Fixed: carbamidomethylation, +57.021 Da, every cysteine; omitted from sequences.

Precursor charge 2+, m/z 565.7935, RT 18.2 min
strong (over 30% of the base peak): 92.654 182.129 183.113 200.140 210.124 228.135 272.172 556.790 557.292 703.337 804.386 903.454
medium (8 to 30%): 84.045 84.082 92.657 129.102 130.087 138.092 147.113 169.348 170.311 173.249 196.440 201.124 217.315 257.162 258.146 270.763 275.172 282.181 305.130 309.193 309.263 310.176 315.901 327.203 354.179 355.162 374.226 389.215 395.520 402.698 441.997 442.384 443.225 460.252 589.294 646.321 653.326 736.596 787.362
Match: QVVTNEANQK, probability 99%
Chemical formula: C46H79N15O18
Calculated mass: 1129.5728 Da
Precursor error: -0.3 ppm
Explained intensity: 71%
Cleavages seen: 8 of 9
Organism: Sparus aurata
Peak labels:
m/z 147.113: y1
m/z 275.172: y2
m/z 389.215: y3
m/z 460.252: y4
m/z 589.294: y5
m/z 703.337: y6
m/z 804.386: y7
m/z 402.698: y7(2+)
m/z 903.454: y8
m/z 228.135: b2
m/z 327.203: b3
m/z 129.102: y1-18
m/z 130.087: y1-17
m/z 257.162: y2-18
m/z 258.146: y2-17
m/z 443.225: y4-17
m/z 787.362: y7-17
m/z 210.124: b2-18
m/z 309.193: b3-18
m/z 310.176: b3-17
m/z 653.326: b6-18
m/z 200.140: a2
m/z 556.790: precursor-18(2+)
m/z 183.113: internal VT-18
m/z 201.124: internal VT
m/z 84.045: immonium E-18
m/z 84.082: immonium K-17
m/z 557.292: precursor-18(2+) iso1

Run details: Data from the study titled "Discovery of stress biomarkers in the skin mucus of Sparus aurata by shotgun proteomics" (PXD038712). The sample under study is from Sparus aurata. Sample details: material: skin mucus; treatment: hypoxia. Digest: trypsin. For these measurements the instrument was Q Exactive.